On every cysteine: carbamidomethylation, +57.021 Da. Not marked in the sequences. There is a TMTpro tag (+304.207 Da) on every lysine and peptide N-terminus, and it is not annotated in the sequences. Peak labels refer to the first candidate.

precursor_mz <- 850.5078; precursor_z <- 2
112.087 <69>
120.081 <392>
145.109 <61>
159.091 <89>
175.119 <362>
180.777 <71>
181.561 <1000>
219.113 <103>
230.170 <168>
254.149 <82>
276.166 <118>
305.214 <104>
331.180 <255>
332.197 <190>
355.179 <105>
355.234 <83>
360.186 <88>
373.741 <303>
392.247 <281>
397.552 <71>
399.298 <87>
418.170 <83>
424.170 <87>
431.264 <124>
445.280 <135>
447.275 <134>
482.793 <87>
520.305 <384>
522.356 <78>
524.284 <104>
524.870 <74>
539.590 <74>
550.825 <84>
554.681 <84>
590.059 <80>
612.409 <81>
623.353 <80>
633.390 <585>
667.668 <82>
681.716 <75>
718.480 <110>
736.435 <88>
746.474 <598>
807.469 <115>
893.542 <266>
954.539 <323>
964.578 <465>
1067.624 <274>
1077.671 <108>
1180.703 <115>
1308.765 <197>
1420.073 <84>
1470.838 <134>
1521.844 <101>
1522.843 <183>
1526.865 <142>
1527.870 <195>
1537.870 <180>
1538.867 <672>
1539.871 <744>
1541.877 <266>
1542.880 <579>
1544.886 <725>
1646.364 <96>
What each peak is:
mz,ion
175.119,y1 +R
276.166,y2 +T
524.284,y4 +FT
623.353,y5 +V
736.435,y6 +L
807.469,y7 +A
954.539,y8 +F
1067.624,y9 +L
1180.703,y10 +L
1308.765,y11 +Q
392.247,b1 +S
520.305,b2 +Q
633.390,b3 +L
746.474,b4 +L
893.542,b5 +F
964.578,b6 +A
1077.671,b7 +L
360.186,y3-NH3
718.480,a4
332.197,internal LFA
355.234,internal QLL
431.264,internal FALV
445.280,internal LLFA
112.087,R-NH3 immonium
120.081,F immonium
305.214,cleaved tag
Putative IDs:
- SQLLFALVFTTR: about even, 50%
- SQILFALVFTTR: about even, 50%
Precursor neutral mass: 1699.001 Da

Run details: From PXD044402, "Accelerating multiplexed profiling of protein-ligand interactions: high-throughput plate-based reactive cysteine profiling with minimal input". The specimen is from Homo sapiens. Sample conditions: strain: HEK293T; material: cell lysate; extract: DBIA-labelled cysteine peptides, streptavidin enrichment. The digest was prepared with trypsin. Data were collected with HCD fragmentation on Orbitrap Eclipse.